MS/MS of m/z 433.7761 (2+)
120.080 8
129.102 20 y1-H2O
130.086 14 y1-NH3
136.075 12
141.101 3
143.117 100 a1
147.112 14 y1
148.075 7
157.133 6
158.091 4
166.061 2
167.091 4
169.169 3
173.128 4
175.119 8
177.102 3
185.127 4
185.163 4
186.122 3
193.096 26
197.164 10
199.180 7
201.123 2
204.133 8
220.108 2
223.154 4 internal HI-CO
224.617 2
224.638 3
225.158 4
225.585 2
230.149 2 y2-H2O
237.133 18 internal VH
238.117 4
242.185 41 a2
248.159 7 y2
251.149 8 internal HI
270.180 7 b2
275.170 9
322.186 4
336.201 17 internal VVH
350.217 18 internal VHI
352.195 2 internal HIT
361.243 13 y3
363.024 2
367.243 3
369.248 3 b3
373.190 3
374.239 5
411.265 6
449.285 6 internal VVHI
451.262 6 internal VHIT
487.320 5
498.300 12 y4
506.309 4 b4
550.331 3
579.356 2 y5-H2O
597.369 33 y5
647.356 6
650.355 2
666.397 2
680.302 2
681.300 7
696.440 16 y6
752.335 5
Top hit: (cam)-LVVHITK
Estimated probability: 85%
Also possible: none of these (prob. 15%)
Modifications: carbamidomethylation on the N-terminus | Monoisotopic mass: 865.5385 Da | Intensity explained: 63% | Bond coverage: 6 of 6 | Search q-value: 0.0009 | Precursor neutral mass: 865.538 Da

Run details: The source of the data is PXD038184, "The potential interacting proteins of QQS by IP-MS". Organism: Arabidopsis thaliana. Sample details: material: anthers; time: flower stage 12-15; extract: immunoprecipitate. The digesting enzyme was trypsin. MS instrument: LTQ | fragmentation: HCD.